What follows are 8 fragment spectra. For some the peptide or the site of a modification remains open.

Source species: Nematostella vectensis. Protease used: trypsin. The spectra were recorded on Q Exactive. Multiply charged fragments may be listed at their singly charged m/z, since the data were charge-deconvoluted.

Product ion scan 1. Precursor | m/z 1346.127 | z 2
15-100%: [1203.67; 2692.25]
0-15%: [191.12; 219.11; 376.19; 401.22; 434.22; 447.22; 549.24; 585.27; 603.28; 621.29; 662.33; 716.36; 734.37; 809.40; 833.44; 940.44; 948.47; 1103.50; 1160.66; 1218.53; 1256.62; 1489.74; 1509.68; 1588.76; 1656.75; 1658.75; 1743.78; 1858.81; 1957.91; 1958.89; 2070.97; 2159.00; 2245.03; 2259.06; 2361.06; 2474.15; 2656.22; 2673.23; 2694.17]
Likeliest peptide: AFLDSSIVDSFYKDYMFLDC[+57.0215]VR
Certainty: 0.99
Annotated peaks: 191.12: a2+; 219.11: b2+; 376.19: FLD internal; 434.22: y3+; 447.22: b4+; 549.24: y4+; 603.28: b6-H2O+; 621.29: b6+; 662.33: y5+; 716.36: b7-H2O+; 734.37: b7+; 809.40: y6+; 833.44: b8+; 940.44: y7+; 948.47: b9+; 1103.50: y8+; 1218.53: y9+; 1509.68: y11+; 1588.76: b14+; 1656.75: y12+; 1743.78: y13+; 1858.81: y14+; 2070.97: y16+; 2245.03: y18+

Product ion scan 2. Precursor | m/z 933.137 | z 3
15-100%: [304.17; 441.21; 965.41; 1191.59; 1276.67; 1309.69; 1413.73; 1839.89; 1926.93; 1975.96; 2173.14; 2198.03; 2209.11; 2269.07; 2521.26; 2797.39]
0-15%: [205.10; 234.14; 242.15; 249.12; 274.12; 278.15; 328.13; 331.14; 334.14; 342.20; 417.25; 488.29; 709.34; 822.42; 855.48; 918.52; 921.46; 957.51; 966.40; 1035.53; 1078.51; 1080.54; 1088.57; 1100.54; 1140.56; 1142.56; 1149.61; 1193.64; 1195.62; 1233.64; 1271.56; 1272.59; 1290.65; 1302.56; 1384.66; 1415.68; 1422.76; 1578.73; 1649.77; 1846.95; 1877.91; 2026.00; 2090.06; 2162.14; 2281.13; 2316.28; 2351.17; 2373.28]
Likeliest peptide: FEGLAAHDAMVELHGALNVIAC[+57.0215]SLMK
Certainty: 0.99
Annotated peaks: 242.15: GLA internal; 249.12: a2+; 278.15: y2+; 334.14: b3+; 342.20: VEL internal; 709.34: y6+; 822.42: y7+; 1035.53: y9+; 1080.54: b21++; 1140.56: y21++; 1271.56: b12+; 1276.67: y12+; 1384.66: b13+; 1413.73: y13+; 1578.73: b15+; 1649.77: b16+; 1975.96: b19+; 2209.11: y20+; 2351.17: y22+; 2521.26: y24+

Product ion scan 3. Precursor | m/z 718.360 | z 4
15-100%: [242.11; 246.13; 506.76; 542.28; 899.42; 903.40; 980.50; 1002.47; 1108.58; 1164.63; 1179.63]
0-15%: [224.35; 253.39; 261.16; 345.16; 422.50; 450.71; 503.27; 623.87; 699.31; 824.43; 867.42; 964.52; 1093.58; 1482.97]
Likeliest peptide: TSAPGGGSAAAAIAAIGAALGTMVGFMSYGNK
Certainty: 0.60
Annotated peaks: 242.11: b3-H2O+; 261.16: y2+; 699.31: y6+; 899.42: b12+; 903.40: y8+; 1002.47: y9+

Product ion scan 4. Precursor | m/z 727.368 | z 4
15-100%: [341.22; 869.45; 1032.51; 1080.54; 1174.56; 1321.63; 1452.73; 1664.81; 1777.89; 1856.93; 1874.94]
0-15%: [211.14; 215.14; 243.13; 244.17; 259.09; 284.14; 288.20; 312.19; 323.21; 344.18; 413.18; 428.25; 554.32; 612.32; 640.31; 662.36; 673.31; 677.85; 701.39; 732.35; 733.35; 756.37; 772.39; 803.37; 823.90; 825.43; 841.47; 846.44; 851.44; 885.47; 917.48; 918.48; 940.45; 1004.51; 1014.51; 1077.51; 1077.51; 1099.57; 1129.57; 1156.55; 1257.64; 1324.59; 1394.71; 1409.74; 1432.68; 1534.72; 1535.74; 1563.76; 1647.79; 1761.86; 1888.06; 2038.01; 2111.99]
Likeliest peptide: KTPWEGGLYPITLEFPHDYPHSPPK
Certainty: 0.99
Annotated peaks: 211.14: PI internal; 215.14: IT internal; 243.13: LE internal; 244.17: y2+; 284.14: PW internal; 312.19: PIT internal; 323.21: y3-H2O+; 341.22: y3+; 344.18: TLE internal; 413.18: PWE internal; 428.25: y4+; 554.32: PITLE internal; 640.31: PWEGGL internal; 662.36: y6+; 701.39: PITLEF internal; 756.37: b7+; 823.90: y14-H2O++; 825.43: y7+; 851.44: b8-H2O+; 869.45: b8+; 940.45: y8+; 1014.51: b9-H2O+; 1032.51: b9+; 1077.51: y9+; 1129.57: b10+; 1156.55: y10-H2O+; 1174.56: y10+; 1321.63: y11+; 1563.76: y13+; 1647.79: y14-NH3+; 1664.81: y14+; 1777.89: y15+; 1856.93: y16-H2O+; 1874.94: y16+; 2038.01: y17+

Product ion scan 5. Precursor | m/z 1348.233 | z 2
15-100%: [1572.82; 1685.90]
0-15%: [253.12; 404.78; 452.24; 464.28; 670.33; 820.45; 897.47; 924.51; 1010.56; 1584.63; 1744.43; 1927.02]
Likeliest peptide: VIAQEEVGALLPEVQEAVGDLALFGK
Certainty: 0.90
Annotated peaks: 464.28: y4+; 670.33: b6+; 820.45: y8+; 897.47: b9+; 1010.56: b10+; 1572.82: y15+; 1685.90: y16+

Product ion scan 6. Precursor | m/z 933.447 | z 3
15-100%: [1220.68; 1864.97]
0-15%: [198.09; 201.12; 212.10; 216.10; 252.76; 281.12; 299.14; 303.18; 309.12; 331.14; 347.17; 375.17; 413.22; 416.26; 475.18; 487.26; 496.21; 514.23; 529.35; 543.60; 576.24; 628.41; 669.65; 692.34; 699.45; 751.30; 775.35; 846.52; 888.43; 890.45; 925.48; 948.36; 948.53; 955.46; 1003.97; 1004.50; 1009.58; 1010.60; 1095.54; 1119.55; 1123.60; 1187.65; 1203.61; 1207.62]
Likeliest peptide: TNPSNPDFDFEGGTVPNYFAVLLQR
Certainty: 0.90
Annotated peaks: 198.09: b2-H2O+; 201.12: TV internal; 212.10: NP internal; 216.10: b2+; 281.12: NPS-H2O internal; 299.14: NPS internal; 303.18: y2+; 375.17: PNY internal; 416.26: y3+; 475.18: PDFD internal; 496.21: b5-H2O+; 514.23: b5+; 529.35: y4+; 628.41: y5+; 692.34: PNYFAV internal; 699.45: y6+; 846.52: y7+; 1009.58: y8+; 1220.68: y10+

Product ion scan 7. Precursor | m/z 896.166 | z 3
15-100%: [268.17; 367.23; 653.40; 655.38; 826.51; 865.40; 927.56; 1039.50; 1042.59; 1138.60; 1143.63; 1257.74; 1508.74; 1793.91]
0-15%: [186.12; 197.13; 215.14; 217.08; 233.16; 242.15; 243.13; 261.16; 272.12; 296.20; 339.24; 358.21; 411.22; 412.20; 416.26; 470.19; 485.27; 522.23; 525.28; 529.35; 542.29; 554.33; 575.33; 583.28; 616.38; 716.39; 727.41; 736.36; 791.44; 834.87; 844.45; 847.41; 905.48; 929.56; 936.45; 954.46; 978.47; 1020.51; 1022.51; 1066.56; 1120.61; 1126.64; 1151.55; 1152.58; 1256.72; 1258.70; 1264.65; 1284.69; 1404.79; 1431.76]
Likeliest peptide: TGKPGLVPVVDGYFLTDTPLSLLQR
Certainty: 0.90
Annotated peaks: 186.12: GK internal; 197.13: VP internal; 215.14: LT internal; 217.08: TD internal; 233.16: FL-CO internal; 242.15: LQ internal; 261.16: FL internal; 268.17: PGL internal; 272.12: VDG internal; 296.20: VPV internal; 367.23: PGLV internal; 411.22: PVVD internal; 416.26: y3+; 529.35: y4+; 554.33: b6+; 616.38: y5+; 653.40: b7+; 826.51: y7+; 927.56: y8+; 1042.59: y9+; 1143.63: y10+; 1256.72: y11+; 1284.69: y24-NH3++

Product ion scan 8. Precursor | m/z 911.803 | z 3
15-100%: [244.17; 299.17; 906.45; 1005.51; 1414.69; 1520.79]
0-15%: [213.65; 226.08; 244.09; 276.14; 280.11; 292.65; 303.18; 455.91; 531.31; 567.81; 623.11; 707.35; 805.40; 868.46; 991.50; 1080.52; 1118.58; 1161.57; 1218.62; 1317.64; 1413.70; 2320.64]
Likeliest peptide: ANILSNTQNEKPASFIVTSQWTQR
Certainty: 0.90
Annotated peaks: 299.17: b3+; 303.18: y2+; 805.40: y6+; 906.45: y7+; 1005.51: y8+; 1118.58: y9+; 1161.57: y20++; 1520.79: y13+